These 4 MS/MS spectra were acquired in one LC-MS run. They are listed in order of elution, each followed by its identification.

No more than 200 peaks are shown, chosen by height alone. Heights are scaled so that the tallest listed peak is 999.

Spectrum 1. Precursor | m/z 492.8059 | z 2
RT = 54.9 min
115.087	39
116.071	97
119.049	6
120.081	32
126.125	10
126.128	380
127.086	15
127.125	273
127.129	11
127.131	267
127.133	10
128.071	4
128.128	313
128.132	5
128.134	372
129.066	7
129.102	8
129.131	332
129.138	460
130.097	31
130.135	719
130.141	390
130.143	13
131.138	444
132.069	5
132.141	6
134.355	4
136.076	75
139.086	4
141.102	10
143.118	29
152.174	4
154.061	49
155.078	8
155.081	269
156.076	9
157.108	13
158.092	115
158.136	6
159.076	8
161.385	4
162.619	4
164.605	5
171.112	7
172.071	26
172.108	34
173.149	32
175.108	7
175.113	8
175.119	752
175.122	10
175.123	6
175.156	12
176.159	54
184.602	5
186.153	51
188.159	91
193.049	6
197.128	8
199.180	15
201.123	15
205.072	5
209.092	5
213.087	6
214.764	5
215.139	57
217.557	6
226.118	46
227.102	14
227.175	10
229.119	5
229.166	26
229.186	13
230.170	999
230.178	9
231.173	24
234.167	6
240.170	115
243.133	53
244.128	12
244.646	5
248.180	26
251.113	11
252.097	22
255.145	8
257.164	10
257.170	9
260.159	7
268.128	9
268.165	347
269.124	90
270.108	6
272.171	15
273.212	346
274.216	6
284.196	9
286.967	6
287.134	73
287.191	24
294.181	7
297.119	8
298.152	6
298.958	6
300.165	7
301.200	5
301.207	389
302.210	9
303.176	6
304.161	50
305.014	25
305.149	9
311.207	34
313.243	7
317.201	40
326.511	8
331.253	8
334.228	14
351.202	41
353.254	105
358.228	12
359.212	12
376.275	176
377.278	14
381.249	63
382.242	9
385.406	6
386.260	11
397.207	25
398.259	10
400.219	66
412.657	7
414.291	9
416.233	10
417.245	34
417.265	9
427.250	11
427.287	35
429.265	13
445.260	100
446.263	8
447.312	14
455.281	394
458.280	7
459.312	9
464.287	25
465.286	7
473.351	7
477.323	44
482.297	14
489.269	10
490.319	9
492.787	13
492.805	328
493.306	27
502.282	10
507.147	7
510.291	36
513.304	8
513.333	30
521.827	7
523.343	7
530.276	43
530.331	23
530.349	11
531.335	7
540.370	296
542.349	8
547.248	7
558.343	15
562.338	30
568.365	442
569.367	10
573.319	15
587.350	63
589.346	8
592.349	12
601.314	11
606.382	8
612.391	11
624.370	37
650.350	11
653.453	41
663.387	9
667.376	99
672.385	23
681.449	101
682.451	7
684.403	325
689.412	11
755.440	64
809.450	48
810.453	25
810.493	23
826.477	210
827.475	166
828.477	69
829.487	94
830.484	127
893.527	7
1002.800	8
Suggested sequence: [TMT6plex]-APGILER (95%)
Ions assigned: 230.170 -> cleaved tag, 175.119 -> y1, 130.135 -> reporter, 129.138 -> reporter, 131.138 -> reporter, 568.365 -> b4, 455.281 -> b3, 130.141 -> reporter, 301.207 -> b1, 126.128 -> reporter, 128.134 -> reporter, 268.165 -> internal PGI, 273.212 -> a1, 129.131 -> reporter, 492.805 -> parent++, 684.403 -> y6, 128.128 -> reporter, 540.370 -> a4, 127.125 -> reporter, 155.081 -> internal PG, 127.131 -> reporter, 158.092 -> y1-NH3, 681.449 -> b5, 667.376 -> y6-NH3, 287.134 -> y2-NH3, 400.219 -> y3-NH3, 381.249 -> internal PGIL, 587.350 -> y5, 215.139 -> internal LE-CO, 243.133 -> internal LE, 304.161 -> y2, 653.453 -> a5, 510.291 -> internal PGILE, 427.287 -> a3, 417.245 -> y3, 143.118 -> internal GI-CO, 493.306 -> parent++ isotope, 231.173 -> cleaved tag isotope, 530.331 -> y4, 810.493 -> b6, 199.180 -> internal IL-CO, 127.086 -> internal PG-CO, 130.143 -> reporter, 157.108 -> y1-H2O, 127.129 -> reporter, 398.259 -> b2, 127.133 -> reporter, 569.367 -> b4 isotope, 126.125 -> reporter, 227.175 -> internal IL, 284.196 -> internal GIL, 302.210 -> b1 isotope, 513.304 -> y4-NH3, 682.451 -> b5 isotope, 531.335 -> y4 isotope, 171.112 -> internal GI, 294.181 -> y5++, 274.216 -> a1 isotope, 132.141 -> reporter isotope, 128.132 -> reporter

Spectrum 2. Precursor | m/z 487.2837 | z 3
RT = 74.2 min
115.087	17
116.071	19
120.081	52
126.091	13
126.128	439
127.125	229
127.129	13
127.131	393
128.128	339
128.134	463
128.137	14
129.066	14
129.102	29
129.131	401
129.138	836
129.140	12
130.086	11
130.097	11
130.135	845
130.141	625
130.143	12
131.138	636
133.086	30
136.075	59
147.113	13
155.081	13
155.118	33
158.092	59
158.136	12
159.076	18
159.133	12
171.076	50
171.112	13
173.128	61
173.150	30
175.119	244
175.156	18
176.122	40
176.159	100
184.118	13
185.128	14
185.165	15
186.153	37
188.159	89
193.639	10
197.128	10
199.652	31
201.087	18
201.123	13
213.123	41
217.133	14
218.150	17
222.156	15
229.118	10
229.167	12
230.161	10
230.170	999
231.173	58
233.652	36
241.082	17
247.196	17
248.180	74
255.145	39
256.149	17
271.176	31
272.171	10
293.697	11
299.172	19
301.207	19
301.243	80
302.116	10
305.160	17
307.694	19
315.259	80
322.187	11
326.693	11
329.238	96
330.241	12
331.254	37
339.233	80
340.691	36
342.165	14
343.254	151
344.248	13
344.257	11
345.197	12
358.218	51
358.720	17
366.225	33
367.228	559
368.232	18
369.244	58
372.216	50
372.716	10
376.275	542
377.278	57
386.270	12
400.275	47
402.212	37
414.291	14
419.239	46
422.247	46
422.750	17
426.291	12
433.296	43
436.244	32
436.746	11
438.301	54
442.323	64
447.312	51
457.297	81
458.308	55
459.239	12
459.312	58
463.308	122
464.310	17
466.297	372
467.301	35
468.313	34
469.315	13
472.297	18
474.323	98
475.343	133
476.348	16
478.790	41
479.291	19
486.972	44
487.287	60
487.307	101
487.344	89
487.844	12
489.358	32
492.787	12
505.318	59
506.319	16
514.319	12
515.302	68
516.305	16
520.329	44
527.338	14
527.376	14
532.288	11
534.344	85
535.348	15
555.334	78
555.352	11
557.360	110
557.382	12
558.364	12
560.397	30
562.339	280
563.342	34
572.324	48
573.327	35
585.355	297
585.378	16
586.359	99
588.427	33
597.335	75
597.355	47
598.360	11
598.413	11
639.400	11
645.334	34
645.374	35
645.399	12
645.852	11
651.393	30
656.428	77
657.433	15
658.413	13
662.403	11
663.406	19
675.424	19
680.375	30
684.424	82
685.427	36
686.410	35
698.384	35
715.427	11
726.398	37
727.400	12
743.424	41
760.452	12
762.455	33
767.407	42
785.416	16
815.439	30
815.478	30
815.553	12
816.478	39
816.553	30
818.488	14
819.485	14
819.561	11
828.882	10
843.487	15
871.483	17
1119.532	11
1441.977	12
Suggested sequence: [TMT6plex]-HVMTSIGEK[TMT6plex] (99%)
Ions assigned: 230.170 -> cleaved tag, 130.135 -> reporter, 129.138 -> reporter, 131.138 -> reporter, 130.141 -> reporter, 367.228 -> b1, 376.275 -> y1, 128.134 -> reporter, 126.128 -> reporter, 129.131 -> reporter, 127.131 -> reporter, 466.297 -> b2, 128.128 -> reporter, 562.339 -> y3, 127.125 -> reporter, 487.307 -> y2-H2O, 339.233 -> a1, 597.335 -> b3, 505.318 -> y2, 231.173 -> cleaved tag isotope, 377.278 -> y1 isotope, 438.301 -> a2, 767.407 -> b5-H2O, 340.691 -> b4-H2O++, 233.652 -> b2++, 467.301 -> b2 isotope, 698.384 -> b4, 563.342 -> y3 isotope, 762.455 -> y5, 680.375 -> b4-H2O, 299.172 -> b3++, 675.424 -> y4, 368.232 -> b1 isotope, 506.319 -> y2 isotope, 785.416 -> b5, 128.137 -> reporter, 184.118 -> b1++, 127.129 -> reporter, 130.143 -> reporter, 129.140 -> reporter

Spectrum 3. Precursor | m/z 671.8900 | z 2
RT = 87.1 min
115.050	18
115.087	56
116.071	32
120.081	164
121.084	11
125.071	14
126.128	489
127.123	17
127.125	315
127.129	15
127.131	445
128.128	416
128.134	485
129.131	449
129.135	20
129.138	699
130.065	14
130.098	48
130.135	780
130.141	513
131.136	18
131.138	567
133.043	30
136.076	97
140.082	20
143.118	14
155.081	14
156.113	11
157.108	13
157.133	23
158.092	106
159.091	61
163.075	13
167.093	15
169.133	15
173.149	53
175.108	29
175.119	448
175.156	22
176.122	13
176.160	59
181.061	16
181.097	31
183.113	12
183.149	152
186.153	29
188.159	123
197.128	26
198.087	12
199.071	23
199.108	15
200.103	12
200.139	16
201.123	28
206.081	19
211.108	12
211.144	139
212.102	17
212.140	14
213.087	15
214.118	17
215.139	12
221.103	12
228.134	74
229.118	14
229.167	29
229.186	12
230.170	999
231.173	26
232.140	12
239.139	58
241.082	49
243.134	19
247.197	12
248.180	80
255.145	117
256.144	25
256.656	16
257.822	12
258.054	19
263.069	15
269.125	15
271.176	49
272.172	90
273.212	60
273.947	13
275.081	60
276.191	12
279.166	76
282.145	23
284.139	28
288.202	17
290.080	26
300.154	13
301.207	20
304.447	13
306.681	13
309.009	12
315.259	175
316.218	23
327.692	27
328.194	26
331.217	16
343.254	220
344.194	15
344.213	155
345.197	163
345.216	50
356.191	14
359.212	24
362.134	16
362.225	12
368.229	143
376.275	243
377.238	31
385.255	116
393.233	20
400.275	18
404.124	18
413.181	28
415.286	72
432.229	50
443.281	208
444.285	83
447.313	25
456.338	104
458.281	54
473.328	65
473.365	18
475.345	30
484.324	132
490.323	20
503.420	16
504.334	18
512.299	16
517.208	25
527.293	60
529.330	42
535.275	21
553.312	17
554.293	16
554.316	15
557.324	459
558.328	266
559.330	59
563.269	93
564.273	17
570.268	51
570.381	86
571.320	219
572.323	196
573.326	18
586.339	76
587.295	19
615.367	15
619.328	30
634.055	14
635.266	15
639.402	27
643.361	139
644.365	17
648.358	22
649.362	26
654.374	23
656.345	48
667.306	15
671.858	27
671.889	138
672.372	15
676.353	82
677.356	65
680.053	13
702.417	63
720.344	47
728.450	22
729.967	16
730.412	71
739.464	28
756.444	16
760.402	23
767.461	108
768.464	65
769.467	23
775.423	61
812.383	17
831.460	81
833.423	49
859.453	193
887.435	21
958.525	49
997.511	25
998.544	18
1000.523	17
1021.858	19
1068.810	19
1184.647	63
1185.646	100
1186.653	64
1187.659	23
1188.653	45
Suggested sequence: [TMT6plex]-LLNC[Carbamidomethyl]EVPLR (99%)
Ions assigned: 230.170 -> cleaved tag, 130.135 -> reporter, 129.138 -> reporter, 131.138 -> reporter, 130.141 -> reporter, 126.128 -> reporter, 128.134 -> reporter, 129.131 -> reporter, 175.119 -> y1, 127.131 -> reporter, 128.128 -> reporter, 127.125 -> reporter, 343.254 -> b1, 859.453 -> b5, 315.259 -> a1, 368.229 -> y3-NH3, 671.889 -> parent++, 484.324 -> y4, 385.255 -> y3, 158.092 -> y1-NH3, 456.338 -> b2, 570.381 -> b3, 831.460 -> a5, 730.412 -> b4, 702.417 -> a4, 958.525 -> b6, 271.176 -> y2-NH3, 133.043 -> Imm-C(cam), 231.173 -> cleaved tag isotope, 517.208 -> internal LNC[Carbamidomethyl]E, 887.435 -> y7, 129.135 -> reporter, 131.136 -> reporter, 404.124 -> internal NC[Carbamidomethyl]E, 1000.523 -> y8, 288.202 -> y2, 127.123 -> reporter, 127.129 -> reporter, 176.122 -> y1 isotope, 157.108 -> y1-H2O

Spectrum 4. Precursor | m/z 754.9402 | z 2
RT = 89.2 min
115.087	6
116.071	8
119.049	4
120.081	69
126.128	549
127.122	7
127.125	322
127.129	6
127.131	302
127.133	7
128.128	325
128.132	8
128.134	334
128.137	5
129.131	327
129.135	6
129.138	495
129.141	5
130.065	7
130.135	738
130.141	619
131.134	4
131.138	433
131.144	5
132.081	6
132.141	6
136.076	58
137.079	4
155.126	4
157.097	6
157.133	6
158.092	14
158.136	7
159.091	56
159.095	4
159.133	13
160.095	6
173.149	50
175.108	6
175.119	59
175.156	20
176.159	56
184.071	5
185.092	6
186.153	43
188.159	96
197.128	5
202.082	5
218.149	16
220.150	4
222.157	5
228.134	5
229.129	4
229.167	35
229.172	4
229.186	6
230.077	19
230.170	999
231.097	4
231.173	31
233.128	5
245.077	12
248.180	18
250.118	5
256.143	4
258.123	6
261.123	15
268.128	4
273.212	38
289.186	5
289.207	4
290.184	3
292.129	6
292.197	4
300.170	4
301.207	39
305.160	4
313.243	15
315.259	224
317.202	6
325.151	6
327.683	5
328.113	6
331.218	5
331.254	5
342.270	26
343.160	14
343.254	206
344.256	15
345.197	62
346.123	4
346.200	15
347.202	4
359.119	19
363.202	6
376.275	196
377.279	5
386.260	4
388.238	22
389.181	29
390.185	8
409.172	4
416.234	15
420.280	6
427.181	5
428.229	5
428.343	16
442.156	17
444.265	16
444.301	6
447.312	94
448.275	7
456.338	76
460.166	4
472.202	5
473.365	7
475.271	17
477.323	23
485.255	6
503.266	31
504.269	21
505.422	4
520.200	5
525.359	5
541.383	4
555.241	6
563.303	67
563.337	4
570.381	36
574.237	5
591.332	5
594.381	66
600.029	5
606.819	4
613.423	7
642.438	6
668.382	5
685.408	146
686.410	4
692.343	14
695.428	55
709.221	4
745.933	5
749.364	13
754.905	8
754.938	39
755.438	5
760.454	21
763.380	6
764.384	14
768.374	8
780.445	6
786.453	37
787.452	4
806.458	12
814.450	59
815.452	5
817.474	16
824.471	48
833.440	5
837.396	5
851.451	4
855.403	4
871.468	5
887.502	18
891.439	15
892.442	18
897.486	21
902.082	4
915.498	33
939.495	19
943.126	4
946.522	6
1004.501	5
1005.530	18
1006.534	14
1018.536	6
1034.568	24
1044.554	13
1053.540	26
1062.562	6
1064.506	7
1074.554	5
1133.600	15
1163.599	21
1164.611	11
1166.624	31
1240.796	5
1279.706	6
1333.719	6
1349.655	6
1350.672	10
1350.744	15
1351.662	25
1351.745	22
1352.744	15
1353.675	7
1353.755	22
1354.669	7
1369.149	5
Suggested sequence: [TMT6plex]-ILNDETFAK[TMT6plex] (99%)
Ions assigned: 230.170 -> cleaved tag, 130.135 -> reporter, 130.141 -> reporter, 126.128 -> reporter, 129.138 -> reporter, 131.138 -> reporter, 128.134 -> reporter, 129.131 -> reporter, 128.128 -> reporter, 127.125 -> reporter, 127.131 -> reporter, 315.259 -> a1, 343.254 -> b1, 376.275 -> y1, 685.408 -> b4, 447.312 -> y2, 456.338 -> b2, 120.081 -> Imm-F, 594.381 -> y3, 814.450 -> b5, 695.428 -> y4, 824.471 -> y5, 754.938 -> parent++, 786.453 -> a5, 570.381 -> b3, 915.498 -> b6, 231.173 -> cleaved tag isotope, 1166.624 -> y8, 1053.540 -> y7, 1034.568 -> a7, 897.486 -> b6-H2O, 939.495 -> y6, 359.119 -> internal NDE, 887.502 -> a6, 428.343 -> a2, 1133.600 -> b8, 344.256 -> b1 isotope, 343.160 -> internal LND, 1044.554 -> b7-H2O, 806.458 -> y5-H2O, 128.132 -> reporter, 127.122 -> reporter, 127.133 -> reporter, 129.135 -> reporter, 127.129 -> reporter, 132.141 -> reporter isotope, 1062.562 -> b7, 328.113 -> internal DET-H2O, 815.452 -> b5 isotope, 668.382 -> b4-NH3, 755.438 -> parent++ isotope, 128.137 -> reporter, 131.144 -> reporter, 472.202 -> internal LNDE, 377.279 -> y1 isotope, 745.933 -> parent-H2O++, 129.141 -> reporter, 460.166 -> internal NDET, 686.410 -> b4 isotope, 346.123 -> internal DET, 787.452 -> a5 isotope, 131.134 -> reporter

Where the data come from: Protein cleavage by trypsin. MS/MS on Q Exactive, fragmentation by HCD.